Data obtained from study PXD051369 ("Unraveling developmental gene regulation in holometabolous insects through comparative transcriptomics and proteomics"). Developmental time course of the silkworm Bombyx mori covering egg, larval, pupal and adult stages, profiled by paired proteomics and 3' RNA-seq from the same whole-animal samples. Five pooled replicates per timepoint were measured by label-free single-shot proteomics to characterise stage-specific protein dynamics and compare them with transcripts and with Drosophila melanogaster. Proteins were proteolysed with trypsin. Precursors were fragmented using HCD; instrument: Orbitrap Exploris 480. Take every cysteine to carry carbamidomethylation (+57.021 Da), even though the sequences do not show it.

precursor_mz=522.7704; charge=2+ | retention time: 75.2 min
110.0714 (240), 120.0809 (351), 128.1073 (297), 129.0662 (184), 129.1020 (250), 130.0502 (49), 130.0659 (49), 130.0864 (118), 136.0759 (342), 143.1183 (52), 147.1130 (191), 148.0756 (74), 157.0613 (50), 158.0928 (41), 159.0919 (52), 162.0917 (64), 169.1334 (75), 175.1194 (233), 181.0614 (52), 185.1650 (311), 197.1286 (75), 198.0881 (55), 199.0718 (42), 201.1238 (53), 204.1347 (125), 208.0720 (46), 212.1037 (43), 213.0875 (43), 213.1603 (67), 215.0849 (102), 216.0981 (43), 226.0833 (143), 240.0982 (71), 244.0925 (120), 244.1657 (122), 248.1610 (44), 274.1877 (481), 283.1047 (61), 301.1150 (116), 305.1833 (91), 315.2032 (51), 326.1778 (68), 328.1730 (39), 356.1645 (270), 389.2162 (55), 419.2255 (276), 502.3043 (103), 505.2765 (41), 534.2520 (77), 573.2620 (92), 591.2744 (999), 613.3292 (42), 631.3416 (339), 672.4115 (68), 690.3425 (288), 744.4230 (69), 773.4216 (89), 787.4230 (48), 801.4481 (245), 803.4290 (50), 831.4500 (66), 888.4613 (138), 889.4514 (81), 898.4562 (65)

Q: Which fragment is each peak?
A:
* 175.1194 = y1 +R
* 274.1877 = y2 +V
* 389.2162 = y3 +D
* 502.3043 = y4 +L
* 631.3416 = y5 +E
* 744.4230 = y6 +I
* 801.4481 = y7 +G
* 157.0613 = b1 +(ac)-N
* 244.0925 = b2 +S
* 301.1150 = b3 +G
* 158.0928 = y1-17
* 613.3292 = y5-18
* 226.0833 = b2-18
* 283.1047 = b3-18
* 129.0662 = a1
* 216.0981 = a2

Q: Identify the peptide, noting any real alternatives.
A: (ac)-NSGIELDVR - fairly high

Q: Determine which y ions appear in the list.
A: y1, y2, y3, y4, y5, y6 and y7.

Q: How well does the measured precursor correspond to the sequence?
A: The calculated m/z comes out at 522.7696, for an error of +1.4 ppm.